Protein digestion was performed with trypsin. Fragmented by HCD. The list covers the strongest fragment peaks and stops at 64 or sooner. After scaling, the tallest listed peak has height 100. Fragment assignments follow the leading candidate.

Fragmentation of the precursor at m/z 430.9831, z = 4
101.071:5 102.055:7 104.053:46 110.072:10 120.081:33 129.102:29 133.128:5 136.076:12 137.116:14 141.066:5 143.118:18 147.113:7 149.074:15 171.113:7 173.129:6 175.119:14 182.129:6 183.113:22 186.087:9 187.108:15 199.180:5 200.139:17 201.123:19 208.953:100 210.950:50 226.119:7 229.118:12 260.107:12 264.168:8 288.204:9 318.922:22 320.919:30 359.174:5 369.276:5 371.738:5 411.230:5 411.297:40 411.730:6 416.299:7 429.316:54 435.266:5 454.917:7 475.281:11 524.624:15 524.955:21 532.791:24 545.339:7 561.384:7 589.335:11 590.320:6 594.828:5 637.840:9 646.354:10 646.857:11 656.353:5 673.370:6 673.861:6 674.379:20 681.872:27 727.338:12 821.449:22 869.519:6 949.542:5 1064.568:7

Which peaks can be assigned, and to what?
[(175.119, "y1"), (288.204, "y2"), (416.299, "y3"), (545.339, "y4"), (674.379, "y5"), (821.449, "y6"), (411.230, "y6 2+"), (949.542, "y7"), (475.281, "y7 2+"), (1064.568, "y8"), (532.791, "y8 2+"), (589.335, "y9 2+"), (646.354, "y10 2+"), (681.872, "y11 2+"), (454.917, "y11 3+"), (260.107, "b2"), (359.174, "b3"), (200.139, "y3-NH3 2+"), (264.168, "y4-H2O 2+"), (637.840, "y10-NH3 2+"), (673.370, "y11-NH3 2+"), (101.071, "imm Q"), (102.055, "imm E"), (104.053, "imm M"), (120.081, "imm F"), (646.857, "y10 2+ iso1")]

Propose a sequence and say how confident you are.
MQVANIDKFEEKLR, probability 99%

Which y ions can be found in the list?
y1, y2, y3, y4, y5, y6, y7, y8, y9, y10 and y11.

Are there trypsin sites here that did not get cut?
The peptide has 2, after K8 and K12.

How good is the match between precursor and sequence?
Calc. m/z 430.9817, error +3.2 ppm.